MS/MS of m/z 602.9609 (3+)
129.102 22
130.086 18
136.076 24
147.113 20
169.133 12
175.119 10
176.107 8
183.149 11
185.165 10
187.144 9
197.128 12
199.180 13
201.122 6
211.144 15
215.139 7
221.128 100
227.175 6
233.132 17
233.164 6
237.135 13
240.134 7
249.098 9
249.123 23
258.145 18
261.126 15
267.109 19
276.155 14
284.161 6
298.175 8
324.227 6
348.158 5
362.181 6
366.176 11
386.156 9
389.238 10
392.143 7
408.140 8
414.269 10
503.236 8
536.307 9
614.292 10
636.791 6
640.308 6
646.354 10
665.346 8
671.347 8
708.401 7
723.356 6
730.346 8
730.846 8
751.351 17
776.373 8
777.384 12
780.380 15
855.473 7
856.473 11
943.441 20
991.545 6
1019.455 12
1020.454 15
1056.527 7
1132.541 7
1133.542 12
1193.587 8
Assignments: a2 at 221.128; imm. Y at 136.076; b2 at 249.123; y1-H2O at 129.102; y7 at 943.441; y1 at 147.113; internal HE at 267.109; y1-NH3 at 130.086; y2-H2O at 258.145; b6 at 751.351; y6 at 780.380; y2 at 276.155; internal VH at 237.135; internal VHE at 366.176; y3 at 389.238; b5 at 614.292; y4 at 536.307; internal HE-H2O at 249.098; internal VHEH at 503.236; y9 at 1193.587; y11(2+) 13C at 730.846; y11(2+) at 730.346; internal YDE at 408.140; y5 at 665.346; y8 at 1056.527; internal DEF at 392.143; a6 at 723.356
Proposed sequence: TFVHEHIYDEFLEK (confidence 99%)
Modified residues: none
Error: -0.9 ppm
Explained intensity: 56%
Backbone bonds with an ion: 11 of 13
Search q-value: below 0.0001
Protein's organism: Glycine max
Order not fixed by the main ion series: T1-F2, H4-E5
Looks chimeric with: M(ox)LSPLILGADHYETAR (3+), giving y1 at 175.119; b2 at 261.126; b3 at 348.158; y6 at 776.373; y9 at 1019.455; y10 at 1132.541

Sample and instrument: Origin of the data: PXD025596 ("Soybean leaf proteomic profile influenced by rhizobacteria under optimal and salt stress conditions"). The sample is from Glycine max. The sample: material: leaf; setting: growth chamber, vermiculite; time: 28 days after planting. The sample was digested using trypsin. MS used: Q Exactive HF.